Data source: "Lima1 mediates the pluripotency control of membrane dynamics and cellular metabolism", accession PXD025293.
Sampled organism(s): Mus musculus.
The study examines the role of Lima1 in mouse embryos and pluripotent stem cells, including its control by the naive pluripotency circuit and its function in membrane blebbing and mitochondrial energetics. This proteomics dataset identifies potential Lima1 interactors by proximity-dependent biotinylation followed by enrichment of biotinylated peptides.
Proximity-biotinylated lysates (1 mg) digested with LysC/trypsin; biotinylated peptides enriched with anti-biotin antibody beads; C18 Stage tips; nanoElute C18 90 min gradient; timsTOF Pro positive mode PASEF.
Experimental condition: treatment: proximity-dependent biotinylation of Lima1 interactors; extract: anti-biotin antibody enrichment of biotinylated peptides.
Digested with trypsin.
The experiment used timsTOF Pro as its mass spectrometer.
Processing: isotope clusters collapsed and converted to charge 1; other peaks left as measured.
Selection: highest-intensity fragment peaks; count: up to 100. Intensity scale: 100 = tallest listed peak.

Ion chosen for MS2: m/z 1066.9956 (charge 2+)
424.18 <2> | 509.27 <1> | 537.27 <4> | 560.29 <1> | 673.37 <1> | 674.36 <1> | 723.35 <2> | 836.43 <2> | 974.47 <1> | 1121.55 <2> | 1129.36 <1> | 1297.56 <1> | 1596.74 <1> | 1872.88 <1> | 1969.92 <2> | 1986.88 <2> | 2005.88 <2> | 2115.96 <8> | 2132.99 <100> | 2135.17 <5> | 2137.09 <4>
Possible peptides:
- YPYLWLC[Carbamidomethyl]YNGEIYNHK, high, 90%
Modifications: carbamidomethylation on C7; Molecular formula: C102H137N23O26S; Calculated mass: 2131.9826 Da; Precursor error: -2.8 ppm; From protein: Asparagine synthetase [glutamine-hydrolyzing] (Asns, Q61024); Measured neutral mass: 2131.977 Da
Fragment assignments:
2132.99,precursor
537.27,b4
723.35,b5
1969.92,y15
836.43,b6
424.18,b3
1986.88,b15
974.47,y8
1872.88,y14
509.27,a4
1297.56,y10
674.36,y5